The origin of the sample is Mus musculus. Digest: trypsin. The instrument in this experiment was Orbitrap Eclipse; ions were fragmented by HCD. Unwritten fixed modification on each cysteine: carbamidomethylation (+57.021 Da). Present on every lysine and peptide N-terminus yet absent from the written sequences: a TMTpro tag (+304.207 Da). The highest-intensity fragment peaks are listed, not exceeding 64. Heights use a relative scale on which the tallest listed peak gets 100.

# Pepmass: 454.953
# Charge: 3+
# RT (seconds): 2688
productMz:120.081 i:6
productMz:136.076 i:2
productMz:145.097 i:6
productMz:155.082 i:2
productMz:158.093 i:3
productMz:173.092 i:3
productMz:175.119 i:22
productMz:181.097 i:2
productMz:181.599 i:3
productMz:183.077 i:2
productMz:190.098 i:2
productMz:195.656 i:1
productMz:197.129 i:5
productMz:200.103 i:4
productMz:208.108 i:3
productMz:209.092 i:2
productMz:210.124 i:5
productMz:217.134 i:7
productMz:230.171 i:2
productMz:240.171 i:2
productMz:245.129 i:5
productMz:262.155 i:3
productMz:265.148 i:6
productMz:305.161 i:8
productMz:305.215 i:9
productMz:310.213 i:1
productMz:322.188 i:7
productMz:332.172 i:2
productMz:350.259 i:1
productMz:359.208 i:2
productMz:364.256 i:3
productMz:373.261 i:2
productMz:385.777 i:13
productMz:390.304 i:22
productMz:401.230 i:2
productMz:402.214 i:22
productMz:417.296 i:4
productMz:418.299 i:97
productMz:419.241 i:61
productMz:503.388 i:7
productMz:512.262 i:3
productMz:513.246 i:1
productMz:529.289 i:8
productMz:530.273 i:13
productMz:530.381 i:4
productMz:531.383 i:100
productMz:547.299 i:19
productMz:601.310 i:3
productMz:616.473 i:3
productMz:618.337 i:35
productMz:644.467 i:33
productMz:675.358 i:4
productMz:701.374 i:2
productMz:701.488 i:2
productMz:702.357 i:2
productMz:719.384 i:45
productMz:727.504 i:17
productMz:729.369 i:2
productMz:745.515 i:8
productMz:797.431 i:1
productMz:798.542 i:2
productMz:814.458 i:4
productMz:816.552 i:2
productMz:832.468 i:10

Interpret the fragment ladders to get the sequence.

The precursor, m/z 454.953 with charge state 3+, has neutral mass 1361.837 Da.

y series from the C-terminal end, starting value H2O + H+ (19.018):
y1 175.119: +156.101 = R
y2 322.188: +147.069 = F
y3 419.241: +97.053 = P
y4 547.299: +128.058 = Q
y5 618.337: +71.038 = A
y6 719.384: +101.047 = T
y7 832.468: +113.084 = L/I
Gap from the last y ion to MH+: 530.38 = a gap consistent with L/I + L/I, after taking off the terminal +304.21

b ions: N-terminus first, starting mass one proton (1.007):
b1 418.299: +417.292 = L/I with the terminal +304.21
b2 531.383: +113.084 = L/I
b3 644.467: +113.084 = L/I
b4 745.515: +101.048 = T
b5 816.552: +71.037 = A

The matched peptide reads IILTAQPFR and has a calculated mass of 1361.836 Da. Telling L from I takes more than these masses.

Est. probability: 0.99
Fragment matches: 120.081 -> imm F | 145.097 -> internal TA-28 | 155.082 -> internal TA-18 | 158.093 -> y1-17 | 173.092 -> internal TA | 175.119 -> y1 | 200.103 -> internal AQ | 210.124 -> y3(2+) | 217.134 -> internal PF-28 | 245.129 -> internal PF | 305.161 -> y2-17 | 305.215 -> intact tag | 322.188 -> y2 | 390.304 -> a1 | 401.230 -> y3-18 | 402.214 -> y3-17 | 418.299 -> b1 | 419.241 -> y3 | 503.388 -> a2 | 529.289 -> y4-18 | 530.273 -> y4-17 | 531.383 -> b2 | 547.299 -> y4 | 601.310 -> y5-17 | 616.473 -> a3 | 618.337 -> y5 | 644.467 -> b3 | 701.374 -> y6-18 | 702.357 -> y6-17 | 719.384 -> y6 | 727.504 -> b4-18 | 745.515 -> b4 | 798.542 -> b5-18 | 814.458 -> y7-18 | 816.552 -> b5 | 832.468 -> y7